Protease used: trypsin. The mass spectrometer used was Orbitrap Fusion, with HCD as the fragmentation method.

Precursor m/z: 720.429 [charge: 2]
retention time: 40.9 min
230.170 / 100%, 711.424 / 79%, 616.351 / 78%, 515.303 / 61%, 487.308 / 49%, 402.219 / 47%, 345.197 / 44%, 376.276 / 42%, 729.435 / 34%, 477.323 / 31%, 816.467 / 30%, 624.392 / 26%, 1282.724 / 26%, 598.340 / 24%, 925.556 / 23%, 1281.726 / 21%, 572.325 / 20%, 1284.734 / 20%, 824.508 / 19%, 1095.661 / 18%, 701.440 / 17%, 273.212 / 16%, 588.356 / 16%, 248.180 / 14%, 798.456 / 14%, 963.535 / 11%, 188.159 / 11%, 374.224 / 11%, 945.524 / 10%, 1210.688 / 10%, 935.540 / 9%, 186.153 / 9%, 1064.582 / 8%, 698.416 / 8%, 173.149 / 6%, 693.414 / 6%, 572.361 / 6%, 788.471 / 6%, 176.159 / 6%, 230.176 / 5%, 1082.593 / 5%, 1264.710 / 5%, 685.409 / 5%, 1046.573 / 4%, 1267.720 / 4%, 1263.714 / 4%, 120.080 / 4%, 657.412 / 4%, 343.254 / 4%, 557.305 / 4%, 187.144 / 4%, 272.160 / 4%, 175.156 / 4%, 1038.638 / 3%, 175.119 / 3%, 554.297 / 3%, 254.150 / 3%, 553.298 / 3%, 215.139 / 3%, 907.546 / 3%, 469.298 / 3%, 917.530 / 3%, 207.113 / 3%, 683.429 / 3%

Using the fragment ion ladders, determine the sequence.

Charge 2+ and m/z 720.429 put the neutral mass of the precursor at 1438.843 Da.

Beginning at water plus a proton (19.018), read the y ions from the C-terminus:
y1 376.276: +357.258 = K(+229.16)
y2 477.323: +101.047 = T
y3 624.392: +147.069 = F
y4 711.424: +87.032 = S
y5 824.508: +113.084 = L/I
y6 925.556: +101.048 = T
y7 1038.638: +113.082 = L/I
y8 1095.661: +57.023 = G
Beyond the last y ion, up to the whole peptide (MH+): 344.19 = D with the terminal +229.16

Stepping through the b ions from the N-terminus, beginning from a proton (1.007):
b1 345.197: +344.190 = D with the terminal +229.16
b2 402.219: +57.022 = G
b3 515.303: +113.084 = L/I
b4 616.351: +101.048 = T
b5 729.435: +113.084 = L/I
b6 816.467: +87.032 = S
b7 963.535: +147.068 = F
b8 1064.582: +101.047 = T
Gap between the last b ion and the whole peptide (MH+, less water): 357.26 = K(+229.16)

The peptide matched here is [TMT6plex]-DGLTISFTK[TMT6plex]; its mass is calculated as 1438.844 Da. The steps do not tell L from I, so the letters chosen there are not shown by the ladders.

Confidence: very strong
Labelled peaks: 376.276: y1, 477.323: y2, 624.392: y3, 711.424: y4, 824.508: y5, 925.556: y6, 1038.638: y7, 1095.661: y8, 345.197: b1, 402.219: b2, 515.303: b3, 616.351: b4, 729.435: b5, 816.467: b6, 963.535: b7, 1064.582: b8, 693.414: y4-H2O, 907.546: y6-H2O, 598.340: b4-H2O, 798.456: b6-H2O, 945.524: b7-H2O, 1046.573: b8-H2O, 374.224: a2, 487.308: a3, 588.356: a4, 701.440: a5, 788.471: a6, 935.540: a7, 187.144: internal-LT-CO, 215.139: internal-LT, 254.150: internal-GLT-H2O, 272.160: internal-GLT, 120.080: immonium F, 230.170: whole tag